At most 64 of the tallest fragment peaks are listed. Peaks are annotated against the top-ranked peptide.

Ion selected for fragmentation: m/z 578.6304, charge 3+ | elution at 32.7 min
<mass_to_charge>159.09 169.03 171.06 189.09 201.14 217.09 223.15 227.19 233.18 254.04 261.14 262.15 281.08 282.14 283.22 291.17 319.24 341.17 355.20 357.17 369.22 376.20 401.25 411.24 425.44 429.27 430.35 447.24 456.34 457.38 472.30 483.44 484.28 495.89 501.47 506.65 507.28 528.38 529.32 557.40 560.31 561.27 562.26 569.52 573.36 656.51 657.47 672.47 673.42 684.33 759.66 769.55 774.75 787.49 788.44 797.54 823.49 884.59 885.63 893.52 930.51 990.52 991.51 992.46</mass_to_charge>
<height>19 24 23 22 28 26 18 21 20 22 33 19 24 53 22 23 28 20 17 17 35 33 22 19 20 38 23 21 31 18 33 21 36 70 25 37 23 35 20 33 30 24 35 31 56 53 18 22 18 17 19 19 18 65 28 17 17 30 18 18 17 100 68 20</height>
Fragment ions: 501.47 (y4); 893.52 (y7 +YDN); 447.24 (y7^2); 990.52 (y8 +P); 495.89 (y8^2); 759.66 (y13^2); 506.65 (y13^3); 217.09 (b2 +TD); 560.31 (b10^2); 189.09 (a2); 991.51 (y8+i)
Proposed sequence: TDPALFVPYDNPEKK
Assignment confidence: fairly high
Modified residues: none; Elemental formula: C80H120N18O25; Mass error: +1.2 ppm; Intensity explained: 24%; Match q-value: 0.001

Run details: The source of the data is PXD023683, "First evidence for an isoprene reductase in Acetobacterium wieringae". Conditions of this sample: organism: enrichment culture (Acetobacterium wieringae and Comamonas sp.); material: cells; medium: H2/bicarbonate minimal medium; treatment: no isoprene; time: 10 days. For digestion, trypsin was used. These are HCD spectra acquired on Orbitrap Fusion Lumos. The fragment scans are low resolution (about ±0.5 m/z).